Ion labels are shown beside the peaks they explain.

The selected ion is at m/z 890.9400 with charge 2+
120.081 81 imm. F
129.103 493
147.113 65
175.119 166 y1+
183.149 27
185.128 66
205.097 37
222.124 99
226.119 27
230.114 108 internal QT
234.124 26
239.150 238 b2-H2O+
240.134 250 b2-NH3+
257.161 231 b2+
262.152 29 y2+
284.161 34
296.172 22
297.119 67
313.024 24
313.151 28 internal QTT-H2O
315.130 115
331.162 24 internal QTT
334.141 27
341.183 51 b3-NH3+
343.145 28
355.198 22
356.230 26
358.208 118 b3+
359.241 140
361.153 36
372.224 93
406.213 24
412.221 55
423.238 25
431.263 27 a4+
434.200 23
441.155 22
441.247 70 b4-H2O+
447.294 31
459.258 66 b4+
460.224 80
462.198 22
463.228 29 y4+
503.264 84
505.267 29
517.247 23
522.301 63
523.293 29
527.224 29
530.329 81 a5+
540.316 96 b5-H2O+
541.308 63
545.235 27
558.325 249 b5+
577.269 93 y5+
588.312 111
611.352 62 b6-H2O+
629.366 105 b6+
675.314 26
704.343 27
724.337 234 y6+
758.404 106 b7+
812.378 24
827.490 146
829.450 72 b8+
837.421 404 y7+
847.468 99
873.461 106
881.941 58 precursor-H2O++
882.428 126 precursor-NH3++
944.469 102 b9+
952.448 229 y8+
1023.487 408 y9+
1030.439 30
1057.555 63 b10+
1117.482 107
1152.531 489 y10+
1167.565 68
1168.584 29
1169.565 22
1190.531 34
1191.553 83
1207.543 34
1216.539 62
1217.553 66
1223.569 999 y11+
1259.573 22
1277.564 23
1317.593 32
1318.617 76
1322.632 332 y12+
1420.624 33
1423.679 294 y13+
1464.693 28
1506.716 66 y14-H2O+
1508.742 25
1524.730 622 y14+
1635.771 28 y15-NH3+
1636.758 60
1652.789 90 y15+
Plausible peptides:
- KQTTVAEADIFNNSSR: probable, 90%
Chemical formula: C74H121N23O28
Theoretical neutral mass: 1779.8751 Da
Share of listed intensity explained: 67%
Bonds covered: 14 of 15
Order not shown by the fragments: N13-S14

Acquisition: Biological source: Homo sapiens. Experimental condition: strain: HEK293T; material: cells; method: Q Exactive, data-dependent MS/MS. The digesting enzyme was trypsin. The data were collected using HCD fragmentation.